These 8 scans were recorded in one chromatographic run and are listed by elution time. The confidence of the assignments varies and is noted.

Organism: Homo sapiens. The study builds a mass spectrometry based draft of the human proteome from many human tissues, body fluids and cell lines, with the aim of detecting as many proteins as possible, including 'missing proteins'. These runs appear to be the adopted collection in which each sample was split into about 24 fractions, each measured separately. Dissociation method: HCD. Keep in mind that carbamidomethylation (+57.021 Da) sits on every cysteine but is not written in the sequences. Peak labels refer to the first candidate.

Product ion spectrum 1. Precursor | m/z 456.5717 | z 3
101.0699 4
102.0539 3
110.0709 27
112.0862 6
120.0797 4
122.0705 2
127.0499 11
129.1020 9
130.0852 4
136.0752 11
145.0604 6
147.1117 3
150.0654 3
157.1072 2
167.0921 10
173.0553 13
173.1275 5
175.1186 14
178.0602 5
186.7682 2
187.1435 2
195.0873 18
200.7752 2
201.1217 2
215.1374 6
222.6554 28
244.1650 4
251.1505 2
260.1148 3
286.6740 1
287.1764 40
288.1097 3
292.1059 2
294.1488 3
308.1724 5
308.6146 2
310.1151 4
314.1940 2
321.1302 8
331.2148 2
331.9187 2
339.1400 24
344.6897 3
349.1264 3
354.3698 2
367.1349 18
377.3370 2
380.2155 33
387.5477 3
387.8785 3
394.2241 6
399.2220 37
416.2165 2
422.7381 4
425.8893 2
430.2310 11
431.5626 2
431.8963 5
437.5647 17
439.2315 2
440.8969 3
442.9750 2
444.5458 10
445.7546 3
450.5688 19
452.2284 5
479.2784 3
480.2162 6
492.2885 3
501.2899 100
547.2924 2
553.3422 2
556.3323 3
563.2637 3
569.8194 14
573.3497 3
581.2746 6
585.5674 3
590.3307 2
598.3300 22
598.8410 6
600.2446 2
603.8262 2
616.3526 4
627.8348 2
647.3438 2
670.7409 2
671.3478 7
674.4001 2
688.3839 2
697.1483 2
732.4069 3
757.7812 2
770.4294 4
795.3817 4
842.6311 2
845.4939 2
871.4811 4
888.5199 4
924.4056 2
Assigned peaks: 102.0539: immonium E | 110.0709: immonium H | 112.0862: immonium R-NH3 | 145.0604: a(2)+ | 157.1072: y(1)-H2O+ | 167.0921: GH-CO internal | 173.0553: b(2)+ | 173.1275: TV-CO internal | 175.1186: y(1)+ | 187.1435: IT-CO internal | 195.0873: GH internal | 201.1217: TV internal | 215.1374: IT internal | 222.6554: y(3)++ | 251.1505: HI internal | 287.1764: y(4)++ | 308.1724: GHI internal | 310.1151: DGH internal | 314.1940: y(2)-NH3+ | 339.1400: a(4)+ | 344.6897: y(5)++ | 349.1264: b(4)-H2O+ | 367.1349: b(4)+ | 380.2155: y(9)+++ | 394.2241: y(6)++ | 399.2220: y(10)+++ | 437.5647: y(11)+++ | 450.5688: prec-H2O+++ | 480.2162: b(5)+ | 492.2885: y(8)-H2O++ | 501.2899: y(8)++ | 569.8194: y(9)++ | 573.3497: y(4)+ | 598.3300: y(10)++ | 671.3478: y(5)-NH3+ | 924.4056: b(9)+
Best hit: GDGHITVDELRR - very high
Mass error: -1.5 ppm
Share of listed intensity explained: 70%
Measured neutral mass: 1366.693 Da

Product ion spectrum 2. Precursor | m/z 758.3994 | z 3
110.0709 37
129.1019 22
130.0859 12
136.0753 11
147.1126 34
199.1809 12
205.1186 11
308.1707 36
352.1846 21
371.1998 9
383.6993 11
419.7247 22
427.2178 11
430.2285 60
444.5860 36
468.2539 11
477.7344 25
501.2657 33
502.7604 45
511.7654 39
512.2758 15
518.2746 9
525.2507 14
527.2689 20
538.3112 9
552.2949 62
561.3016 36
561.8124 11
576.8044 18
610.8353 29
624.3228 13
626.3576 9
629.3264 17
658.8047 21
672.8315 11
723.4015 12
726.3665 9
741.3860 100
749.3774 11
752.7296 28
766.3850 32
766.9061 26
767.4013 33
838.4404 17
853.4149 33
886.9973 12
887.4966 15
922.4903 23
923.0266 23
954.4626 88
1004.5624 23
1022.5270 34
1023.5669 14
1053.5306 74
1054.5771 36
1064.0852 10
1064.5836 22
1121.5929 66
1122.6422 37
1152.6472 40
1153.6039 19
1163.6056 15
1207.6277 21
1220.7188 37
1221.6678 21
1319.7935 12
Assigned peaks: 110.0709: immonium H | 129.1019: y(1)-H2O+ | 130.0859: y(1)-NH3+ | 147.1126: y(1)+ | 199.1809: a(2)+ | 371.1998: b(6)++ | 383.6993: y(7)++ | 419.7247: b(7)++ | 430.2285: y(4)+ | 468.2539: b(8)++ | 477.7344: y(9)++ | 501.2657: y(5)+ | 502.7604: b(9)-H2O++ | 511.7654: b(9)++ | 527.2689: y(10)++ | 552.2949: b(10)-H2O++ | 561.3016: b(10)++ | 576.8044: y(11)++ | 610.8353: b(11)++ | 626.3576: b(5)+ | 629.3264: y(6)+ | 741.3860: b(6)+ | 752.7296: prec-NH3+++ | 766.3850: y(7)+ | 766.9061: y(15)++ | 767.4013: y(15)++ isotope | 838.4404: b(7)+ | 853.4149: y(8)+ | 922.4903: b(17)++ | 954.4626: y(9)+ | 1022.5270: b(9)+ | 1053.5306: y(10)+ | 1121.5929: b(10)+
Best hit: ILDRQDPPSVVVTSHQAPGEK - very high
Mass error: -2.1 ppm
Share of listed intensity explained: 64%
Measured neutral mass: 2272.176 Da

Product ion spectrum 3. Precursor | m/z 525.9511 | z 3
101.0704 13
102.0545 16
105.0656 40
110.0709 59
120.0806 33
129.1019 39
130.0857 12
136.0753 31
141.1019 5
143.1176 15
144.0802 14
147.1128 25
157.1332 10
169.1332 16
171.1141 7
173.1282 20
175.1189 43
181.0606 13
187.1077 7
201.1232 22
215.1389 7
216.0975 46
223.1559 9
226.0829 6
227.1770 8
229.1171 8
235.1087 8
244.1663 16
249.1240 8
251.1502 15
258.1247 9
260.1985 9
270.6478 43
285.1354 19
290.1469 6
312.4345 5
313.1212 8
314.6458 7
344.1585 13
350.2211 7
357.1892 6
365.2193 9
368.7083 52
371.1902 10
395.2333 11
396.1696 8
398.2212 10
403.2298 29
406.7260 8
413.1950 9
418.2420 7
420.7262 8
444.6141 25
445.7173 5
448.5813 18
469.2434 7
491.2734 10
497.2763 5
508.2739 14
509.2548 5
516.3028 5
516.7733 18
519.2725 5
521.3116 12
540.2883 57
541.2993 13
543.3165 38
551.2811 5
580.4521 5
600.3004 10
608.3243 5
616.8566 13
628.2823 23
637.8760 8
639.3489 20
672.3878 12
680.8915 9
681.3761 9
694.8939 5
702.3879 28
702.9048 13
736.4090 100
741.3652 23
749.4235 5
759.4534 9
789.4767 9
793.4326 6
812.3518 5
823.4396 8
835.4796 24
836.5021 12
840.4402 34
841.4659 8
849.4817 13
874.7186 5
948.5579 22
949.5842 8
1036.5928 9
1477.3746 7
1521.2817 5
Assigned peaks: 101.0704: immonium Q | 110.0709: immonium H | 120.0806: immonium F | 175.1189: y(1)+ | 201.1232: LD-CO internal | 216.0975: b(2)+ | 223.1559: HL-CO internal | 229.1171: LD internal | 251.1502: HL internal | 270.6478: y(4)++ | 285.1354: FH internal | 290.1469: y(2)+ | 314.6458: b(5)++ | 344.1585: b(3)+ | 350.2211: HLV internal | 368.7083: y(6)++ | 371.1902: b(6)++ | 398.2212: FHL internal | 403.2298: y(3)+ | 413.1950: QFH internal | 418.2420: y(7)++ | 420.7262: b(7)++ | 469.2434: b(8)++ | 540.2883: y(4)+ | 543.3165: y(9)++ | 616.8566: y(10)++ | 628.2823: b(5)+ | 639.3489: y(5)+ | 736.4090: y(6)+ | 741.3652: b(6)+ | 835.4796: y(7)+ | 840.4402: b(7)+ | 948.5579: y(8)+
Best hit: SQQFHLVPVHLDR - very high
Mass error: -0.2 ppm
Share of listed intensity explained: 53%
Measured neutral mass: 1574.831 Da

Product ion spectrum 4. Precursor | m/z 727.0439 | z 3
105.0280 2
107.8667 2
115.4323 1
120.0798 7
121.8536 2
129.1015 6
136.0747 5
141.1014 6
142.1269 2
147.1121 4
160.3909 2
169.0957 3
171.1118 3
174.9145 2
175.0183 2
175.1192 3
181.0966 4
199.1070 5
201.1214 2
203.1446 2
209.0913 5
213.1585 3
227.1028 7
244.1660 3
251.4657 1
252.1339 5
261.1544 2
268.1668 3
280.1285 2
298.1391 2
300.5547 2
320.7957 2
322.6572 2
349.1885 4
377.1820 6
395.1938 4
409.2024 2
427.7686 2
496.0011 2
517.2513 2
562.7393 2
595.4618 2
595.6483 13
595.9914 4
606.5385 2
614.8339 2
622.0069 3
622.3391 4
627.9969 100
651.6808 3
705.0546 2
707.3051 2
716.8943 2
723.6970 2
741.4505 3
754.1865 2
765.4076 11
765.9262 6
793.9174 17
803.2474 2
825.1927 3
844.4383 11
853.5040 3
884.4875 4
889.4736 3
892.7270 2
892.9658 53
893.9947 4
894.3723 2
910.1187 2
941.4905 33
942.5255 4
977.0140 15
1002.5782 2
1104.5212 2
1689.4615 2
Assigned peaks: 120.0798: immonium F | 141.1014: PA-CO internal | 169.0957: PA internal | 171.1118: LG internal | 175.1192: y(1)+ | 199.1070: a(2)+ | 209.0913: b(2)-H2O+ | 227.1028: b(2)+ | 280.1285: b(3)-H2O+ | 298.1391: b(3)+ | 377.1820: b(4)-H2O+ | 395.1938: b(4)+ | 627.9969: y(17)+++ | 651.6808: y(18)+++ | 765.4076: y(13)++ | 793.9174: y(14)++ | 844.4383: y(15)++ | 892.9658: y(16)++ | 941.4905: y(17)++ | 977.0140: y(18)++
Best hit: EPAPPTGPTQ[+0.9840]RPLETLGNFR - low; else EPAPPTGPTQRPLETLGN[+0.9840]FR - very low
Too few site-determining ions to place the modification firmly.
Measured neutral mass: 2178.110 Da

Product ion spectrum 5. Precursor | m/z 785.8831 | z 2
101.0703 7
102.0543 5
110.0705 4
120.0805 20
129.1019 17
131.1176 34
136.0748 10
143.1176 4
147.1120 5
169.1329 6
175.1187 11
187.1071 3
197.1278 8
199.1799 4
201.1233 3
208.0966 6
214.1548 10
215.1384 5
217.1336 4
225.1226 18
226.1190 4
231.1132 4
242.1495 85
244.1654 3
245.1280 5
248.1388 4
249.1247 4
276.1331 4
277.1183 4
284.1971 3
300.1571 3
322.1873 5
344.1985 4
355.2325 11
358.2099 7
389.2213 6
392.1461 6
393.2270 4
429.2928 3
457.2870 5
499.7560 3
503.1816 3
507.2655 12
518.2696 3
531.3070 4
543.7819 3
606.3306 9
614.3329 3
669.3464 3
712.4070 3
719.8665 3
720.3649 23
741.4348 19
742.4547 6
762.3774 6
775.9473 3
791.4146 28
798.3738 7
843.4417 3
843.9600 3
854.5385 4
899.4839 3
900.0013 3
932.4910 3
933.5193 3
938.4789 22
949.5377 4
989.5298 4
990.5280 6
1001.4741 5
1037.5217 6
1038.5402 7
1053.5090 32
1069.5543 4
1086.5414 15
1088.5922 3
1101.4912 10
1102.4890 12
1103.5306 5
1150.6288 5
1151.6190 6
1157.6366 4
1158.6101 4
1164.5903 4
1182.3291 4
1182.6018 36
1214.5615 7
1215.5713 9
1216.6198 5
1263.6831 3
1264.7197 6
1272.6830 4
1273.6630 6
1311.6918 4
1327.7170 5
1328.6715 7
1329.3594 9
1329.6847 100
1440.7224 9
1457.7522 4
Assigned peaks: 101.0703: immonium Q | 102.0543: immonium E | 120.0805: immonium F | 175.1187: y(1)+ | 214.1548: a(2)+ | 225.1226: b(2)-NH3+ | 242.1495: b(2)+ | 322.1873: y(2)+ | 389.2213: b(3)+ | 392.1461: FED internal | 393.2270: y(3)+ | 507.2655: y(4)+ | 518.2696: b(4)+ | 606.3306: y(5)+ | 720.3649: y(6)+ | 791.4146: y(7)+ | 938.4789: y(8)+ | 1053.5090: y(9)+
Best hit: IQFEDFANVNAFR - very high
Mass error: -3.8 ppm
Share of listed intensity explained: 34%
Measured neutral mass: 1569.752 Da

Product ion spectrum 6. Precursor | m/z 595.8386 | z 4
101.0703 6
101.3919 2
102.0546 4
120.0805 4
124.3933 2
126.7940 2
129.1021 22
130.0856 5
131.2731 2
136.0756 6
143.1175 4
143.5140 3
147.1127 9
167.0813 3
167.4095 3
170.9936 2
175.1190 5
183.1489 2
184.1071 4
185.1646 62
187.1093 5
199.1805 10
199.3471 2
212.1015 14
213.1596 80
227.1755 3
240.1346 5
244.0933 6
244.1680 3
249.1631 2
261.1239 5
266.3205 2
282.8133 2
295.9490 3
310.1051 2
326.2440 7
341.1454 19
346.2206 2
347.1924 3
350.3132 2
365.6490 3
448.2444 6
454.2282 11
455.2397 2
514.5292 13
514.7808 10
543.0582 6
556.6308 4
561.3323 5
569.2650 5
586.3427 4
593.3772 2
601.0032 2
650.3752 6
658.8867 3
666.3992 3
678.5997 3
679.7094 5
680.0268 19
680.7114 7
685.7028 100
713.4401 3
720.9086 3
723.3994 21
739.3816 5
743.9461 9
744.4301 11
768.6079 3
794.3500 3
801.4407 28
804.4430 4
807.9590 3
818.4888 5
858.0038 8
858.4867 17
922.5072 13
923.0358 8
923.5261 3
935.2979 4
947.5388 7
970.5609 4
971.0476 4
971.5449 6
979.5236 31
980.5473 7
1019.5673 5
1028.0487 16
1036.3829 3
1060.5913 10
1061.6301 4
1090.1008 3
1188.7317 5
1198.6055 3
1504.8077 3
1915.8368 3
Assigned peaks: 101.0703: immonium Q | 102.0546: immonium E | 129.1021: y(1)-H2O+ | 130.0856: y(1)-NH3+ | 147.1127: y(1)+ | 184.1071: PN-CO internal | 185.1646: a(2)+ | 199.1805: LL-CO internal | 212.1015: PN internal | 213.1596: b(2)+ | 227.1755: LL internal | 244.0933: NE internal | 326.2440: b(3)+ | 341.1454: PNE internal | 347.1924: y(3)+ | 448.2444: y(4)+ | 454.2282: LPNE internal | 514.5292: y(18)++++ | 514.7808: y(18)++++ isotope | 561.3323: y(5)+ | 685.7028: y(18)+++ | 723.3994: y(19)+++ | 801.4407: y(14)++ | 922.5072: y(16)++ | 979.5236: y(17)++ | 1028.0487: y(18)++ | 1060.5913: y(9)+
Best hit: VLLPNEIDGLQKLEEKLTAEK - very high
Mass error: -0.3 ppm
Share of listed intensity explained: 64%
Measured neutral mass: 2379.325 Da

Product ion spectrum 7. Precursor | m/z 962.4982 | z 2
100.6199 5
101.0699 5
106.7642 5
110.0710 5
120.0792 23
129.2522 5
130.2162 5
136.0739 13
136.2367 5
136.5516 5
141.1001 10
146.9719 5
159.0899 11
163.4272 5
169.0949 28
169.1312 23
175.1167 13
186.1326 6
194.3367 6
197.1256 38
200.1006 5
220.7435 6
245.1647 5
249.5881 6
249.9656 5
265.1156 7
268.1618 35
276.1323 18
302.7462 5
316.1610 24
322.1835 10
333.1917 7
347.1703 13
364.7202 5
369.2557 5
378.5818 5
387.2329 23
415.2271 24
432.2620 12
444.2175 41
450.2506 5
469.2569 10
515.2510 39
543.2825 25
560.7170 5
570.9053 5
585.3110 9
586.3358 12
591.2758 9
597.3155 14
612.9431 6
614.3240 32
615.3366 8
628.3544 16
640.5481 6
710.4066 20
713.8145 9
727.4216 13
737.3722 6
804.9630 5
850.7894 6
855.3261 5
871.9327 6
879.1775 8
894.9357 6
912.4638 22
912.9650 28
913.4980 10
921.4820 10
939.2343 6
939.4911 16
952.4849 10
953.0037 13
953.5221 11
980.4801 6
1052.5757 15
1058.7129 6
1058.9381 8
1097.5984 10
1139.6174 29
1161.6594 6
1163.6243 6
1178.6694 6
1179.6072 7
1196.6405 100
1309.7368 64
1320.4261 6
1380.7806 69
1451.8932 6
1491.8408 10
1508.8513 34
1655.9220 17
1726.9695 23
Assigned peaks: 101.0699: immonium Q | 120.0792: immonium F | 169.1312: a(2)+ | 175.1167: y(1)+ | 197.1256: b(2)+ | 268.1618: b(3)+ | 316.1610: PAF internal | 322.1835: y(2)+ | 347.1703: AFQ internal | 387.2329: a(4)+ | 415.2271: b(4)+ | 444.2175: PAFQ internal | 469.2569: y(3)+ | 543.2825: b(5)+ | 597.3155: y(4)+ | 614.3240: b(6)+ | 710.4066: y(5)+ | 727.4216: b(7)+ | 912.9650: y(16)++
Best hit: VPAFQALGSLN[+0.9840]DLQFFR - low; else VPAFQALGSLNDLQFFR via the M+1 peak - low; else VPAFQALGSLNDLQ[+0.9840]FFR - very low
Measured neutral mass: 1922.982 Da

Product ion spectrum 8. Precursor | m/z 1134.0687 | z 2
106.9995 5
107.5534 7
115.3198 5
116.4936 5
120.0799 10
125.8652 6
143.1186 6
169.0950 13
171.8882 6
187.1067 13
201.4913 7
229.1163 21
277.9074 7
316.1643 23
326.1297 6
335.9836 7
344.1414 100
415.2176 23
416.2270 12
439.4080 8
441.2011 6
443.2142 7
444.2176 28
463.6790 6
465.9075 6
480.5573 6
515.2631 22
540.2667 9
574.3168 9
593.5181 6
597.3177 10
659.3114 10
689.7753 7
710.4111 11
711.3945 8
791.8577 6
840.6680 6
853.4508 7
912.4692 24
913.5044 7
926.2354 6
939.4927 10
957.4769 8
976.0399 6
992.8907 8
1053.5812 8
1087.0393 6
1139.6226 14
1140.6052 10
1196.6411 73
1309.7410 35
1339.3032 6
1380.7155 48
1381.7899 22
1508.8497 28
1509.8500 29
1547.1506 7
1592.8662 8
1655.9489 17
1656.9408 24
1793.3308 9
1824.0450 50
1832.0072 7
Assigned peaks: 120.0799: immonium F | 229.1163: b(2)+ | 316.1643: PAF internal | 326.1297: b(3)-H2O+ | 344.1414: b(3)+ | 415.2176: a(4)+ | 441.2011: EDVP internal | 443.2142: b(4)+ | 515.2631: PAFQA internal | 540.2667: b(5)+ | 597.3177: y(4)+ | 710.4111: y(5)+ | 912.4692: y(16)++ | 957.4769: b(9)+ | 1380.7155: y(12)+
Best hit: VEDVPAFQALGSLNDLQFFR via the M+1 peak - high
Share of listed intensity explained: 35%
Measured neutral mass: 2266.123 Da (M+1 peak)